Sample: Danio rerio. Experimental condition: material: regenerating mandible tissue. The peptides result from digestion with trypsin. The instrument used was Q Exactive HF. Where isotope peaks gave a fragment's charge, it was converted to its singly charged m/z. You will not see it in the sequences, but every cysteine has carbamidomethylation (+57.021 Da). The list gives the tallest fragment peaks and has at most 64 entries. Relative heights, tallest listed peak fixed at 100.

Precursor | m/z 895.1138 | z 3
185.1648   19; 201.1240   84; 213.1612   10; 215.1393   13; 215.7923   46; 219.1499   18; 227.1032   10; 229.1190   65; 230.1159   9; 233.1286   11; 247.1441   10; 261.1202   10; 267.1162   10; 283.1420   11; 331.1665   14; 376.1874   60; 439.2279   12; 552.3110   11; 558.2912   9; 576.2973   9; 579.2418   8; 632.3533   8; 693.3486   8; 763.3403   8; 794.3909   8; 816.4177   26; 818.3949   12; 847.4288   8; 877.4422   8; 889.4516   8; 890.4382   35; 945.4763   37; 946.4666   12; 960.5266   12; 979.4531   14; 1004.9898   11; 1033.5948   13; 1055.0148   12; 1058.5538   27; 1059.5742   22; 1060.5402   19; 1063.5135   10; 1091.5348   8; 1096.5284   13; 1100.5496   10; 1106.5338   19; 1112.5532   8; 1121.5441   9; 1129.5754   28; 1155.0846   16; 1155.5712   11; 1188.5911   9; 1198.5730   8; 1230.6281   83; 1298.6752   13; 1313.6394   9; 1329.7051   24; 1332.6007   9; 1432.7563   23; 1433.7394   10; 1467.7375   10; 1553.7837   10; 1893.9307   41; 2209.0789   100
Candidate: DIFVTVDNPESHVTAIETYITYR
Certainty: very high
Modified residues: none
Calculated monoisotopic mass: 2682.3177 Da
Precursor error: +0.7 ppm
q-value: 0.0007
Source protein: Sorting nexin 7 (snx7, A0A0R4IBS8)
Position in protein: 79-101
Neutral mass: 2682.320 Da
Assigned peaks: 2209.0789 is y19, 201.1240 is a2, 1230.6281 is y10, 229.1190 is b2, 376.1874 is b3, 1893.9307 is y16, 945.4763 is y7, 890.4382 is y15^2, 1129.5754 is y9, 1058.5538 is y8, 816.4177 is y6, 1329.7051 is y11, 219.1499 is int. FV-CO, 1096.5284 is y19-NH3^2, 215.1393 is int. IT, 439.2279 is y3, 552.3110 is y4, 1004.9898 is y17^2, 227.1032 is int. PE, 1553.7837 is y13, 247.1441 is int. FV, 576.2973 is b5, 558.2912 is b5-H2O, 1112.5532 is y9-NH3, 889.4516 is precursor-NH3^3